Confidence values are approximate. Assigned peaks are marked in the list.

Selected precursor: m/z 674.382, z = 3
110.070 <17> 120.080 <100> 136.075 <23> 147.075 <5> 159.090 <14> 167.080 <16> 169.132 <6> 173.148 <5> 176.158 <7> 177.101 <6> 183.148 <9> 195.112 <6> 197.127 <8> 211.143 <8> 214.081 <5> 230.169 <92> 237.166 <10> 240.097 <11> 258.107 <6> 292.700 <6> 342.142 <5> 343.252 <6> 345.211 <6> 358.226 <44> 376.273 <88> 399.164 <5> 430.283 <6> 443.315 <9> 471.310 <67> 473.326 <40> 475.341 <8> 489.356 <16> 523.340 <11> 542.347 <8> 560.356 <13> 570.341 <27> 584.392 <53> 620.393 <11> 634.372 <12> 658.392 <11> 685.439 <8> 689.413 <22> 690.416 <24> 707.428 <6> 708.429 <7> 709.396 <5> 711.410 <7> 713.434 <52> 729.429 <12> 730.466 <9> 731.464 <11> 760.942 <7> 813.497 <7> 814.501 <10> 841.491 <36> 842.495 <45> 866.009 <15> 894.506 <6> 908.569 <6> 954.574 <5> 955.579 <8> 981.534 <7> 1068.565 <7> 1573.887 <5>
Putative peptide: no reliable match

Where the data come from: Protein cleavage by trypsin. Fragmentation | HCD.